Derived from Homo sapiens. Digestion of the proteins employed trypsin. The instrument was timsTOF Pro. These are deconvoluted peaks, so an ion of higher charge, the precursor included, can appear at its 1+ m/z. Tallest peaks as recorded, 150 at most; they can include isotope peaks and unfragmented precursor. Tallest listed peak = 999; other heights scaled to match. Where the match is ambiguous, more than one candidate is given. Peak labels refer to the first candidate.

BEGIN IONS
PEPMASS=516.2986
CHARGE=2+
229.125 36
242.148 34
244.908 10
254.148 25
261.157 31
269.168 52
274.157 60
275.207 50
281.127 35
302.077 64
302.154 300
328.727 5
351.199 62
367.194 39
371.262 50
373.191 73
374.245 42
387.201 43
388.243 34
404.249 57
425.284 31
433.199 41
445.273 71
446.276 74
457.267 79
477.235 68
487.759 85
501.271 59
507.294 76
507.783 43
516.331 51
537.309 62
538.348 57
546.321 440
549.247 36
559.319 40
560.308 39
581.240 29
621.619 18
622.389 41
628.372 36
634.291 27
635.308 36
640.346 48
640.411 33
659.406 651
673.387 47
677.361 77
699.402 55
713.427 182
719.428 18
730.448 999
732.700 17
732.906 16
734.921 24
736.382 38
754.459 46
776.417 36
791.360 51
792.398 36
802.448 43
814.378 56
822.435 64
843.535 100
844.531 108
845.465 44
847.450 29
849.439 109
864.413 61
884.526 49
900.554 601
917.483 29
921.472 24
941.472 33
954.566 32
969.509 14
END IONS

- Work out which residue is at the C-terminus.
  Lysine, symbol K.

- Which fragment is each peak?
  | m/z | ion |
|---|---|
| 261.157 | y2 |
| 274.157 | a3 |
| 302.154 | b3 |
| 373.191 | b4 |
| 374.245 | y3 |
| 445.273 | y4 |
| 507.294 | parent-H2O++ |
| 507.783 | parent-NH3++ |
| 546.321 | y5 |
| 640.346 | b7-H2O |
| 659.406 | y6 |
| 713.427 | y7-NH3 |
| 730.448 | y7 |
| 843.535 | y8 |
| 844.531 | y8 isotope |
| 900.554 | y9 |

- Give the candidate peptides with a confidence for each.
  MGLALTALNK (0.99)